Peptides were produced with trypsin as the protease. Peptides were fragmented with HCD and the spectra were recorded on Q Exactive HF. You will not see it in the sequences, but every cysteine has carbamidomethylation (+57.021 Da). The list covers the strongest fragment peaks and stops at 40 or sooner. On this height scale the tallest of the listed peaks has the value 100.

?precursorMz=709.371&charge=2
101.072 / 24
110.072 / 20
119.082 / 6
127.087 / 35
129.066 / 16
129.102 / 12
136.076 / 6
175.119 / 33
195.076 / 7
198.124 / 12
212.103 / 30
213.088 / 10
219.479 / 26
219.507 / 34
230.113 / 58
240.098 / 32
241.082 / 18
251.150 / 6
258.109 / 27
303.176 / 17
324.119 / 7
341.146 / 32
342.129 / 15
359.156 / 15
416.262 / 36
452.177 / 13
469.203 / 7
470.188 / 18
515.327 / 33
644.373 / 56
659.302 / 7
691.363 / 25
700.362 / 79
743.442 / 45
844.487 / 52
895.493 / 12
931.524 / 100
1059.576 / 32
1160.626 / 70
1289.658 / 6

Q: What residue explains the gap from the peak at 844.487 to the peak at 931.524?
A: Difference 87.037, in line with serine (S) (residue mass 87.032).

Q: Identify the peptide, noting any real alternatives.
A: QETQSTVEVLQR
Chance of being right: 99%

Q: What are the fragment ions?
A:
101.072,a1
175.119,y1
230.113,a2
240.098,b2-H2O
241.082,b2-NH3
258.109,b2
303.176,y2
341.146,b3-H2O
342.129,b3-NH3
359.156,b3
416.262,y3
469.203,b4-H2O
470.188,b4-NH3
515.327,y4
644.373,y5
700.362,precursor-H2O++
743.442,y6
844.487,y7
931.524,y8
1059.576,y9
1160.626,y10
1289.658,y11

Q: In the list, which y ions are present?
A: y1, y2, y3, y4, y5, y6, y7, y8, y9, y10 and y11.

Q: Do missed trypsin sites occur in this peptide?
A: No missed cleavages.

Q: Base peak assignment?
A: The peak at m/z 931.524 is y8: the last 8 residues (STVEVLQR), charge 1+.

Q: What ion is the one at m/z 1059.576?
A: The annotation at m/z 1059.576 is y9, which stands for the last 9 residues (QSTVEVLQR), charge 1+.